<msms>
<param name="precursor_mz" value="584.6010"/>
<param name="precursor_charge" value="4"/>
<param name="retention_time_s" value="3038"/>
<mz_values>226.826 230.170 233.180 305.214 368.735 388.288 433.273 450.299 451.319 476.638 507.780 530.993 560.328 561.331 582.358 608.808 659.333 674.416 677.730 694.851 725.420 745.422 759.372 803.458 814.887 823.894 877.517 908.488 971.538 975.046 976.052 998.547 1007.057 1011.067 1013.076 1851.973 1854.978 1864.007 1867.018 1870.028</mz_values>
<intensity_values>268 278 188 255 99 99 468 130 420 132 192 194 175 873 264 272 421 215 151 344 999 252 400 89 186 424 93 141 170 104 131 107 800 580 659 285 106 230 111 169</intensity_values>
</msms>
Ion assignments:
451.319  y1 +K(tmtpro)
582.358  y2 +M
745.422  y3 +Y
908.488  y4 +Y
476.638  b4³⁺
530.993  b5³⁺ +Y
877.517  b6²⁺ +Y
305.214  whole tag
Best candidate: (tmtpro)-K(tmtpro)K(tmtpro)EEYYMK(tmtpro)
Probability: 90%
Other candidates: n/a
Mods: a TMTpro tag on the N-terminus, a TMTpro tag on K1, a TMTpro tag on K2 and a TMTpro tag on K8 | Formula: C83[13C]28H179N15[15N]8O27S | Intensity explained: 15% | Bonds covered: 4 of 7 | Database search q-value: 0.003 | Observed mass: 2334.375 Da | Order not shown by the fragments: K1-E4

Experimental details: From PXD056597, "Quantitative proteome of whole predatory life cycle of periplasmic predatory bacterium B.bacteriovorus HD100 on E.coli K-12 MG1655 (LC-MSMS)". Sampled organism(s): Bdellovibrio bacteriovorus HD100. Protease: trypsin. Mass spectrometer used: Orbitrap Fusion Lumos.